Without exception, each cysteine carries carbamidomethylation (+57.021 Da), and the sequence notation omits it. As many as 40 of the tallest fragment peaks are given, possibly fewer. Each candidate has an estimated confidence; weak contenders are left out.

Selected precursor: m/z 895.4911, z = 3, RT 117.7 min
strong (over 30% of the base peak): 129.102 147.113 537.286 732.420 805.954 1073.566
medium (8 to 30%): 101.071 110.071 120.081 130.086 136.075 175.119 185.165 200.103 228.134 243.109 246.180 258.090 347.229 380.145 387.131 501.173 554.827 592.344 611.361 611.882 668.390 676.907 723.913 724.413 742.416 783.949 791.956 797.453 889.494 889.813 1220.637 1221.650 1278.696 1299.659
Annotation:
y9 1073.57
y1-H2O 129.10
b13 2+ 732.42
y9 2+ 537.29
b14 2+ 805.95
y1 147.11
y21 2+ 1221.65
immonium F 120.08
b12 2+ 668.39
y10 1220.64
y3 347.23
internal LN 228.13
b10 2+ 554.83
y1-NH3 130.09
internal NQ 243.11
immonium Q 101.07
b6-H2O 724.41
internal PCEN 501.17
b13-NH3 2+ 723.91
b6 742.42
y2 246.18
internal PC 258.09
internal PCE 387.13
Shortlist:
1. KLSQERPGVLLNQFPCENLLTVK at M+1 (prob. 90%)
Mods: only the fixed ones | Molecular formula: C119H199N33O35S | Explained intensity: 74% | Protein's organism: Homo sapiens | Precursor neutral mass: 2683.451 Da (M+1 peak)

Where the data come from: The sample was prepared from Homo sapiens. Recorded for this sample: strain: primary erythroid progenitor (CFU-E) cells; material: whole cell lysate; clinical group: healthy donor; treatment: unstimulated, growth factor deprived; method: label-free LC-MS/MS, Q Exactive. The digestion used trypsin. The data were collected using HCD fragmentation.